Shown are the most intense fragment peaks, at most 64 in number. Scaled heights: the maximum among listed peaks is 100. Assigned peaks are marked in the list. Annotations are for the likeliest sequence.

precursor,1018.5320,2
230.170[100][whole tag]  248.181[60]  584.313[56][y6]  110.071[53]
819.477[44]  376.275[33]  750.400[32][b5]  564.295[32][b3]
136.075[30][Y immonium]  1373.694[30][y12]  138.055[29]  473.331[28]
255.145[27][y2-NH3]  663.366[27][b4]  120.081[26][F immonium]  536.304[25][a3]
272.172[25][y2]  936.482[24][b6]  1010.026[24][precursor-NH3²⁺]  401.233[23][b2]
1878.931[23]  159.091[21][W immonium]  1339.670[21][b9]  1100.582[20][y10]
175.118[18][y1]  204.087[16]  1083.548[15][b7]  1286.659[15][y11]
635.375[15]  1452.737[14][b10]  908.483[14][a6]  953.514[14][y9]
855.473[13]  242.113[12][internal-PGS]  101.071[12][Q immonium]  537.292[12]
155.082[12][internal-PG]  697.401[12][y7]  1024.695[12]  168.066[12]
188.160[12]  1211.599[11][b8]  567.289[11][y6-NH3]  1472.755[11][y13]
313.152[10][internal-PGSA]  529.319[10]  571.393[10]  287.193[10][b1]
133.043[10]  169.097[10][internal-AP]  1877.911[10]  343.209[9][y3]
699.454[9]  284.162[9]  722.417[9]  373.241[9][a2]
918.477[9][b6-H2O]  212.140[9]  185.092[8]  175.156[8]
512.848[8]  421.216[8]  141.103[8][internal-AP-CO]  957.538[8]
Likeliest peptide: (tmt)-GNYVSWFQQIPGSAPR, 99%
Calculated monoisotopic mass: 2035.0478 Da
Intensity explained: 62%
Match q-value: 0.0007
Termini: one end was not made by the enzyme

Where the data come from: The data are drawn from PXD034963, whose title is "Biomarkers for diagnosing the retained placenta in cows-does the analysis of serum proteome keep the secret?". This one is from Bos taurus. Sample conditions: material: serum; time: 12-24 h after calving; mixed groups: retained placenta and physiologic puerperium samples plus pooled internal standard. Digestion protease: trypsin. Measured on Q Exactive.